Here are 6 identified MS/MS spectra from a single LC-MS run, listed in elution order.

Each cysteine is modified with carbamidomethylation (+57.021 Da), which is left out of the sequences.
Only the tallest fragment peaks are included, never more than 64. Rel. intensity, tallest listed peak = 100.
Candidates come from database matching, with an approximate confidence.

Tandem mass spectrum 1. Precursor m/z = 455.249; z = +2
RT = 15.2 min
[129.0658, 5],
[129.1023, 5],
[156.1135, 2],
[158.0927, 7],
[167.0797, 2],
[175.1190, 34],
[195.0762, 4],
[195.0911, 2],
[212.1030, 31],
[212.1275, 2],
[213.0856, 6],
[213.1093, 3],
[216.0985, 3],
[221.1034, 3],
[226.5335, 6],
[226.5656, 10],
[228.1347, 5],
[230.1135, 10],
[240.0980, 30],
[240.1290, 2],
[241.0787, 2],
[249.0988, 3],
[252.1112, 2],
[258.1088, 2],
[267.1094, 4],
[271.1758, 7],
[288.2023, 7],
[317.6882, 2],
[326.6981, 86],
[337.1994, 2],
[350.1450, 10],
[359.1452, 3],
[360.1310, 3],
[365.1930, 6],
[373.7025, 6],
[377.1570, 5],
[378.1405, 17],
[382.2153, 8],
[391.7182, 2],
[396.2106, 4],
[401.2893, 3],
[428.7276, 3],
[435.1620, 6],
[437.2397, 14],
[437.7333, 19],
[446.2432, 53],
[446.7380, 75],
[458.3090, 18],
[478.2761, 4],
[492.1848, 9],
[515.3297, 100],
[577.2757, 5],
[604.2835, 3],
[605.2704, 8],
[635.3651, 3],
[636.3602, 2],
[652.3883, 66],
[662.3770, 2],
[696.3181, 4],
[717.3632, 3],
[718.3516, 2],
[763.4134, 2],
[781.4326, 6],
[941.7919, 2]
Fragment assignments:
175.1190: y1 +R
288.2023: y2 +I
401.2893: y3 +I
458.3090: y4 +G
515.3297: y5 +G
652.3883: y6 +H
326.6981: y6^2+
781.4326: y7 +E
258.1088: b2 +QE
158.0927: y1-NH3
271.1758: y2-NH3
635.3651: y6-NH3
382.2153: y7-H2O^2+
240.0980: b2-H2O
241.0787: b2-NH3
377.1570: b3-H2O
378.1405: b3-NH3
435.1620: b4-NH3
492.1848: b5-NH3
604.2835: b6-H2O
605.2704: b6-NH3
717.3632: b7-H2O
718.3516: b7-NH3
230.1135: a2
446.2432: prec-H2O^2+
446.7380: prec-NH3^2+
228.1347: internal GGI
249.0988: internal EH-H2O
252.1112: internal HGG
267.1094: internal EH
365.1930: internal HGGI
Best candidate: QEHGGIIR (very strong)
Modifications: none; Monoisotopic mass: 908.4828 Da; Explained intensity: 77%; Source protein: Methylmalonyl-CoA carboxyltransferase (CBS1_05640, A0AAE5XBQ1); Location: 370-377

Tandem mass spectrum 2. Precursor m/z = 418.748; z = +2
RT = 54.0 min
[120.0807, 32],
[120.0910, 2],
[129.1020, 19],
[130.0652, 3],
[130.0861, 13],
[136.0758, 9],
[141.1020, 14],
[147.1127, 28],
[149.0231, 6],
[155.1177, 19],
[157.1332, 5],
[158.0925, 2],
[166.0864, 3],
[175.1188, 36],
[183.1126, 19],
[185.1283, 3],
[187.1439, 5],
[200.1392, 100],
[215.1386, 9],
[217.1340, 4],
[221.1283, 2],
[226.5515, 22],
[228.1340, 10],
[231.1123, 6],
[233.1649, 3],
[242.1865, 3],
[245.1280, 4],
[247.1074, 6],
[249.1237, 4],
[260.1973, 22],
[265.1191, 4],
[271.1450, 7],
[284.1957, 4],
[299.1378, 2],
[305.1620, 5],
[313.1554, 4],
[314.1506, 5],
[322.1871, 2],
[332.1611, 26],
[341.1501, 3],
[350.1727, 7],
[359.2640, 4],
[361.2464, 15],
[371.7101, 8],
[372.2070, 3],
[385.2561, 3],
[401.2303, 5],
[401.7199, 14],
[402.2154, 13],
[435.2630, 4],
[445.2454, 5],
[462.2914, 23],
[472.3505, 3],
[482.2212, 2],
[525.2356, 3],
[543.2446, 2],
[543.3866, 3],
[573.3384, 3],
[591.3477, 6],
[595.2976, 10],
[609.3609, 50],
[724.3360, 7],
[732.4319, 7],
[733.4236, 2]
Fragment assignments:
147.1127: y1 +K
260.1973: y2 +I
361.2464: y3 +T
462.2914: y4 +T
609.3609: y5 +F
228.1340: b2 +NI
129.1020: y1-H2O
130.0861: y1-NH3
242.1865: y2-H2O
591.3477: y5-H2O
200.1392: a2
187.1439: internal TI-CO
215.1386: internal TI
221.1283: internal FT-CO
231.1123: internal FT-H2O
249.1237: internal FT
332.1611: internal FTT-H2O
350.1727: internal FTT
120.0807: imm. F
Best candidate: NIFTTIK (very strong)
Modifications: none; Monoisotopic mass: 835.4804 Da; Explained intensity: 56%; Source protein: RND transporter (CBS1_00335, A0ABX5QPI9); Location: 614-620

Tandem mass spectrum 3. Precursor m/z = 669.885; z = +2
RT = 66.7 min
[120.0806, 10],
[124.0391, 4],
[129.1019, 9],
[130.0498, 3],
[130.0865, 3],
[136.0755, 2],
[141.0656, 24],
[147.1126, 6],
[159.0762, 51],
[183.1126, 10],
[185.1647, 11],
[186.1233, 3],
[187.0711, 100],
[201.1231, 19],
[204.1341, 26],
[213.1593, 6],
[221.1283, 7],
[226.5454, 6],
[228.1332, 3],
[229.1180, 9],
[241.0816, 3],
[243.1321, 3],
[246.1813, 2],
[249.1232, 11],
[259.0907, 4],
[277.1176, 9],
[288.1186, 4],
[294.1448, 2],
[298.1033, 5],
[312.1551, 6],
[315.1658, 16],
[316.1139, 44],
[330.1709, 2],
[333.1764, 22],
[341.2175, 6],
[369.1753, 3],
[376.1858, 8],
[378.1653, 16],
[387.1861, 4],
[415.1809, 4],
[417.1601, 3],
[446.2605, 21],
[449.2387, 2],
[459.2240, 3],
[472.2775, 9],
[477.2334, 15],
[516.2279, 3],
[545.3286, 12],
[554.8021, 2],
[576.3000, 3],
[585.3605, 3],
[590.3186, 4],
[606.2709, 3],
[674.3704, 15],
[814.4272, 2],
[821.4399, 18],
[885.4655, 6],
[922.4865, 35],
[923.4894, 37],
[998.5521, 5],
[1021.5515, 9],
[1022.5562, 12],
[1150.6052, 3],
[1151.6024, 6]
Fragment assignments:
147.1126: y1 +K
246.1813: y2 +V
472.2775: y4 +PE
585.3605: y5 +L
814.4272: y7 +ND
885.4655: y8 +A
998.5521: y9 +L
213.1593: b2 +IV
341.2175: b3 +Q
129.1019: y1-H2O
130.0865: y1-NH3
554.8021: y10-H2O^2+
185.1647: a2
Best candidate: IVQLANDLPEVK (strong)
Modifications: none; Monoisotopic mass: 1337.7555 Da; Explained intensity: 10%; Source protein: Probable dual-specificity RNA methyltransferase RlmN (rlmN, A0ABX5QSQ0); Location: 202-213
Probable co-eluting peptide: GEEVTFEVIEGK (2+, m/z 668.83): b2 187.0711, y2 204.1341, b3 316.1139, y3 333.1764, b4 415.1809, y4 446.2605, b5 516.2279, y5 545.3286, y6 674.3704, y7 821.4399, y8 922.4865, y9 1021.5515, y10 1150.6052

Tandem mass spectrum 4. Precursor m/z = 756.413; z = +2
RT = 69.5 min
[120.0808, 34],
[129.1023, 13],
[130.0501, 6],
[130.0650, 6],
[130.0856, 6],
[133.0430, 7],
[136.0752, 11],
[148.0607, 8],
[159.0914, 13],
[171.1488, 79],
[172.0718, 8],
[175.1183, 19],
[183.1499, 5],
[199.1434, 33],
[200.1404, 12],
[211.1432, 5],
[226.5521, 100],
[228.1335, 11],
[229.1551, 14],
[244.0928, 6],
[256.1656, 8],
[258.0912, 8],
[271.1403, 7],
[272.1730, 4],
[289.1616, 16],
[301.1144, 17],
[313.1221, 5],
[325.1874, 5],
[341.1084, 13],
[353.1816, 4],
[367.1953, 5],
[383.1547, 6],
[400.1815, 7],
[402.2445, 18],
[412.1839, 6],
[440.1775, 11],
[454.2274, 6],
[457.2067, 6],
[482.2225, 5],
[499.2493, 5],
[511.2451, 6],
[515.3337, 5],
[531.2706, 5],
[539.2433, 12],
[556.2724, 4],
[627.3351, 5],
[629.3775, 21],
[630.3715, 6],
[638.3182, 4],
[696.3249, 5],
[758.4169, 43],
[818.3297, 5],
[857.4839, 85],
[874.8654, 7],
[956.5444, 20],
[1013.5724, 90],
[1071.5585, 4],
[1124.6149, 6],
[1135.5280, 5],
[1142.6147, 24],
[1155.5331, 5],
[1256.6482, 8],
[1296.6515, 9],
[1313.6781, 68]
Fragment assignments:
175.1183: y1 +R
289.1616: y2 +N
402.2445: y3 +L
515.3337: y4 +I
629.3775: y5 +N
758.4169: y6 +E
857.4839: y7 +V
956.5444: y8 +V
1013.5724: y9 +G
1142.6147: y10 +E
1256.6482: y11 +N
1313.6781: y12 +G
199.1434: b2 +VV
256.1656: b3 +G
499.2493: b5 +NE
556.2724: b6 +G
1124.6149: y10-H2O
1296.6515: y12-NH3
353.1816: b4-NH3
482.2225: b5-NH3
539.2433: b6-NH3
638.3182: b7-NH3
171.1488: a2
172.0718: internal GN
200.1404: internal NI-CO
228.1335: internal NI
244.0928: internal NE
271.1403: internal VGN
301.1144: internal GNE
400.1815: internal VGNE
Best candidate: VVGNEGVVENILNR (very strong)
Modifications: none; Monoisotopic mass: 1510.8104 Da; Explained intensity: 65%; Source protein: Small ribosomal subunit biogenesis GTPase RsgA (rsgA, A0ABX5QT03); Location: 55-68

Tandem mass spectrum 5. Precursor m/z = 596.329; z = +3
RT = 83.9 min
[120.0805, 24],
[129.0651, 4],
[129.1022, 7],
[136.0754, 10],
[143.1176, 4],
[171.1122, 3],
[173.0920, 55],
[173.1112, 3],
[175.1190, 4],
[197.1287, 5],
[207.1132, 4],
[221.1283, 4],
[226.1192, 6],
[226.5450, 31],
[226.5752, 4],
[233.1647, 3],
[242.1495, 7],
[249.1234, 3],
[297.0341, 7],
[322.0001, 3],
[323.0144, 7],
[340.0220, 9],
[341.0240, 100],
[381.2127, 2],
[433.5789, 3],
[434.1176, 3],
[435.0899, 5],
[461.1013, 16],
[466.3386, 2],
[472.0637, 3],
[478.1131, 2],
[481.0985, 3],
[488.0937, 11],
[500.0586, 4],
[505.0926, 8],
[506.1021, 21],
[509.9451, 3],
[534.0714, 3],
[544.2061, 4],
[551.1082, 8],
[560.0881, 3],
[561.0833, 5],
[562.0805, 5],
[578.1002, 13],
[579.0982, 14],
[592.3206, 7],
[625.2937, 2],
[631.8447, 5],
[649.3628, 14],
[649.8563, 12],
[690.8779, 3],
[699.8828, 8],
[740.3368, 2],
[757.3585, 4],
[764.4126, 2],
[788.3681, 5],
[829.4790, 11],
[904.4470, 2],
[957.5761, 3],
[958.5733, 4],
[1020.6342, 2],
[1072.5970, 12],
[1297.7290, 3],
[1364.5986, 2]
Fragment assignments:
175.1190: y1 +R
829.4790: y7
957.5761: y8 +K
1072.5970: y9 +D
1297.7290: y11 +PQ
649.3628: y11^2+
699.8828: y12^2+ +T
129.0651: b2 +AG
242.1495: b3 +L
592.3206: y10-NH3^2+
690.8779: y12-H2O^2+
764.4126: y13-H2O^2+
120.0805: imm. F
958.5733: y8 M+1
Best candidate: AGLFTPQDKGIEELLR (very strong)
Modifications: none; Monoisotopic mass: 1785.9625 Da; Explained intensity: 19%; Source protein: HD domain-containing protein (CBS1_01280, A0AAE5XAD1); Location: 66-81

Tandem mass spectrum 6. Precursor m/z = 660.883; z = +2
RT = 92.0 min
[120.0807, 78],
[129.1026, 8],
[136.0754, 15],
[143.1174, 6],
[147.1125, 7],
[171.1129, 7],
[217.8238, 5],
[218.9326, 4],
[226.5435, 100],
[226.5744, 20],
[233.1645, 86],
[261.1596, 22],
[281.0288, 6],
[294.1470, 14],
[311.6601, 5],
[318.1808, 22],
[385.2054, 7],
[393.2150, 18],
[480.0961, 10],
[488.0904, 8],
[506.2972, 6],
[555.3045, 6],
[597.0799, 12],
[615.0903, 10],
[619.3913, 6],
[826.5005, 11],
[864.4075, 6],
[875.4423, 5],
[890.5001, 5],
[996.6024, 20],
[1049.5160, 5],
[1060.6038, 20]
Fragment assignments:
147.1125: y1 +K
294.1470: y2 +M[Oxidation]
393.2150: y3 +V
506.2972: y4 +I
890.5001: y8
1060.6038: y10 +GL
261.1596: b2 +FI
318.1808: b3 +G
129.1026: y1-H2O
826.5005: y8-CH4SO
996.6024: y10-CH4SO
233.1645: a2
143.1174: internal IG-CO
171.1129: internal IG
385.2054: internal LGDV
120.0807: imm. F
Best candidate: FIGLGDVLIVM[Oxidation]K (very strong)
Modifications: oxidation on M11; Monoisotopic mass: 1319.7523 Da; Explained intensity: 60%; Source protein: ABC transporter ATP-binding protein (CBS1_02920, A0ABX5QQQ9); Location: 214-225

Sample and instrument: Sample species: Fervidobacterium changbaicum. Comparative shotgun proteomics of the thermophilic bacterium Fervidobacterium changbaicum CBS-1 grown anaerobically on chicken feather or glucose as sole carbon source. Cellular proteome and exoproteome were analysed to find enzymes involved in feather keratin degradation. Recorded for this sample: strain: CBS-1; genome: CP026721. Digest: trypsin. These spectra were measured on Orbitrap Exploris 480.